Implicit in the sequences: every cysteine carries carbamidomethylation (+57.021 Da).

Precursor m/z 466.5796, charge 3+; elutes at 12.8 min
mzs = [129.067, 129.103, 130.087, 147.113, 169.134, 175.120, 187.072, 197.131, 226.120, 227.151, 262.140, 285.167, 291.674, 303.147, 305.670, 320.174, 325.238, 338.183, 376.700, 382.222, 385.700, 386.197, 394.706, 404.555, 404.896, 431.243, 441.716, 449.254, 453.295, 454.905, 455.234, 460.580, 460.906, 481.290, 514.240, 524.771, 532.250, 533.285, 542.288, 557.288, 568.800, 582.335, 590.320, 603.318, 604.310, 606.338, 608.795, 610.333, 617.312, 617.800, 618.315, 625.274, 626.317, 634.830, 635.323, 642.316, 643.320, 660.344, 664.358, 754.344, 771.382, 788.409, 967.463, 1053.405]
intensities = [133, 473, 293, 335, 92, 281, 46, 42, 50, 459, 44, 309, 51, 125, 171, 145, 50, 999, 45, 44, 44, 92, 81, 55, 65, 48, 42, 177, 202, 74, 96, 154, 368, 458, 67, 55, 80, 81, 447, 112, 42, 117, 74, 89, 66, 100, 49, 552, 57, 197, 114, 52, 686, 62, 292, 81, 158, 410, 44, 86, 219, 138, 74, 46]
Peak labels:
147.11: y1
262.14: y2
603.32: y5
660.34: y6
788.41: y7
394.71: y7(2+)
557.29: y10(2+)
129.07: b2
285.17: b3
382.22: b4
481.29: b5
610.33: b6
305.67: b6(2+)
455.23: b9(2+)
533.29: b10(2+)
568.80: b11(2+)
626.32: b12(2+)
129.10: y1-18
130.09: y1-17
643.32: y6-17
771.38: y7-17
385.70: y7-18(2+)
386.20: y7-17(2+)
524.77: b10-17(2+)
617.31: b12-18(2+)
617.80: b12-17(2+)
453.30: a5
582.34: a6
460.58: precursor-18(3+)
460.91: precursor-17(3+)
169.13: internal PV-28
187.07: internal AD
197.13: internal PV
Candidates, best first: {"GARPVEQGNRADK": "99%"}
Molecular formula: C56H96N22O20
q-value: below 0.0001
Source protein: Fibrinogen C-terminal domain-containing protein (fga, A0A8C4DM08)
Taxon: Dicentrarchus labrax

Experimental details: This sample is of Dicentrarchus labrax origin. Protein cleavage by trypsin. For these measurements the instrument was Orbitrap Exploris 480.